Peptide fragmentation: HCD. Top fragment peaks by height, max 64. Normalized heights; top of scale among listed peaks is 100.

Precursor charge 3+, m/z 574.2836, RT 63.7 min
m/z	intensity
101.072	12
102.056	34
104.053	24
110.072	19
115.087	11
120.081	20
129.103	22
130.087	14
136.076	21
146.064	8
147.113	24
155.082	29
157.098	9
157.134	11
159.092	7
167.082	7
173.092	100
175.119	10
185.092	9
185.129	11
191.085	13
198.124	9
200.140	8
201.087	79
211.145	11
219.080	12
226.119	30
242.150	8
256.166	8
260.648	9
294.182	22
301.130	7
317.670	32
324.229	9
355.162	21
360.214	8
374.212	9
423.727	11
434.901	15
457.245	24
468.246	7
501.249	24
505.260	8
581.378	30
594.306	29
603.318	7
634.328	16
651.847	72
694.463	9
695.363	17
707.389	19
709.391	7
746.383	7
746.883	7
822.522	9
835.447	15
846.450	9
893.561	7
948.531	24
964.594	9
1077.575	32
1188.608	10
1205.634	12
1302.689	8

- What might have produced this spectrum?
  AEMSPQELQLHYFK
Probability correct: 0.99

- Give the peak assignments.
  147.113 -> y1; 294.182 -> y2; 457.245 -> y3; 594.306 -> y4; 707.389 -> y5; 835.447 -> y6; 948.531 -> y7; 1077.575 -> y8; 1205.634 -> y9; 603.318 -> y9^2; 1302.689 -> y10; 651.847 -> y10^2; 695.363 -> y11^2; 201.087 -> b2; 129.103 -> y1-H2O; 130.087 -> y1-NH3; 1188.608 -> y9-NH3; 173.092 -> a2; 157.098 -> int(SP-CO); 167.082 -> int(SP-H2O); 185.092 -> int(SP); 191.085 -> int(MS-CO); 198.124 -> int(PQ-CO); 219.080 -> int(MS); 226.119 -> int(PQ); 242.150 -> int(LQ); 301.130 -> int(HY); 355.162 -> int(PQE); 468.246 -> int(PQEL); 709.391 -> int(PQELQL); 101.072 -> immonium Q; 102.056 -> immonium E; 104.053 -> immonium M; 110.072 -> immonium H; 120.081 -> immonium F; 136.076 -> immonium Y

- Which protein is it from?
  Multiple coagulation factor deficiency protein 2 (MCFD2, Q8NI22), residues 65 to 78.

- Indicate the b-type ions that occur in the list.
  b2.